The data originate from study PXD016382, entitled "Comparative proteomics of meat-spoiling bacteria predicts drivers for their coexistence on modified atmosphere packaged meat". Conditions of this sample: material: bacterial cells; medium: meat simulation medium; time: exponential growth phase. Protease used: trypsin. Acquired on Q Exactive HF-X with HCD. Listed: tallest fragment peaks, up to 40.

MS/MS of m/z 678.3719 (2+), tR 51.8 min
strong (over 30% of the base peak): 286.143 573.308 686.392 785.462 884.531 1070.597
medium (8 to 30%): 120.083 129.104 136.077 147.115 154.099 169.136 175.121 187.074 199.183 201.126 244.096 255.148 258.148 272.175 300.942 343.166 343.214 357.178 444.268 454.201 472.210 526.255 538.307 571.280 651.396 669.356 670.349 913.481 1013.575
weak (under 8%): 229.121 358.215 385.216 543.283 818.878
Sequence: N[Deamidated]GIGEVVLETAPR
How sure: confident
Other contenders: none in contention
Modified residues: deamidation on N1 | Chemical formula: C58H98N16O21 | Theoretical neutral mass: 1354.7092 Da | Precursor error: +14.7 ppm | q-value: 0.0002 | Residues whose order the peaks leave open: N1-I3, E9-T10
Peaks accounted for: y10 = 1070.60 | y7 = 785.46 | y6 = 686.39 | y8 = 884.53 | b3 = 286.14 | y5 = 573.31 | y2 = 272.18 | a3 = 258.15 | y9 = 1013.58 | b5 = 472.21 | y3 = 343.21 | internal GE = 187.07 | b4 = 343.17 | b6 = 571.28 | y1 = 175.12 | b5-H2O = 454.20 | y2-NH3 = 255.15 | internal EV-CO = 201.13 | b7 = 670.35 | a6 = 543.28 | internal EV = 229.12 | internal GEVV = 385.22